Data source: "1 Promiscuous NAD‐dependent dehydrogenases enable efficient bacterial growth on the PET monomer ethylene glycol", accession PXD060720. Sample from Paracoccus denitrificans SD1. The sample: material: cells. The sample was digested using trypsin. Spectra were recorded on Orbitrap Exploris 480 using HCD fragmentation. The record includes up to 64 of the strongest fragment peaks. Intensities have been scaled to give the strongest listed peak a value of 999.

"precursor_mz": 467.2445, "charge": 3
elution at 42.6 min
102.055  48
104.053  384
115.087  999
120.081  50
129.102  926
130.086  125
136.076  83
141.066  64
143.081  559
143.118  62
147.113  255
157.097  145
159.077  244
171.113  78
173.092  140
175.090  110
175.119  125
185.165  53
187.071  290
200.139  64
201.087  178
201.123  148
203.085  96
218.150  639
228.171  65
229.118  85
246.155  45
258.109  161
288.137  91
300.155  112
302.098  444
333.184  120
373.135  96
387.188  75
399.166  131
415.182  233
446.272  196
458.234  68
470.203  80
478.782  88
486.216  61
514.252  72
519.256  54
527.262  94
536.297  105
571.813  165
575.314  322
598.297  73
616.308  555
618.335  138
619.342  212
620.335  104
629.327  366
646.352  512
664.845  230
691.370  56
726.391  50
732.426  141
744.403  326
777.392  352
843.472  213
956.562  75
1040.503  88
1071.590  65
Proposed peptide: AADADLVKPWDAK
Probability correct: 0.99
Could also be: none
PTMs: none; Molecular formula: C63H98N16O20; Calculated monoisotopic mass: 1398.7143 Da; Protein match: 3-hydroxyacyl-CoA dehydrogenase (Pden_2871, A1B611); Measured neutral mass: 1398.712 Da
Fragment matches: a2 115.087 | y1-H2O 129.102 | y1-NH3 130.086 | b2 143.081 | y1 147.113 | internal-AD-CO 159.077 | internal-AD 187.071 | y2-H2O 200.139 | y2-NH3 201.123 | y2 218.150 | internal-VK 228.171 | internal-DL 229.118 | b3 258.109 | internal-ADL 300.155 | internal-DAD 302.098 | internal-ADAD 373.135 | internal-PWD 399.166 | internal-DADL 415.182 | internal-PWDA 470.203 | y8++ 478.782 | y4 519.256 | internal-KPWD 527.262 | y9++ 536.297 | y10++ 571.813 | y5-H2O 598.297 | y5 616.308 | y11++ 629.327 | y12++ 664.845 | y6-H2O 726.391 | y6 744.403 | y7 843.472 | y8 956.562 | y9 1071.590
Further peaks fit a co-eluting peptide: GVMAELTGR [z=2] - b2 157.097 | y1 175.119 | b3 288.137 | y4 446.272 | y5 575.314 | y6 646.352 | y7 777.392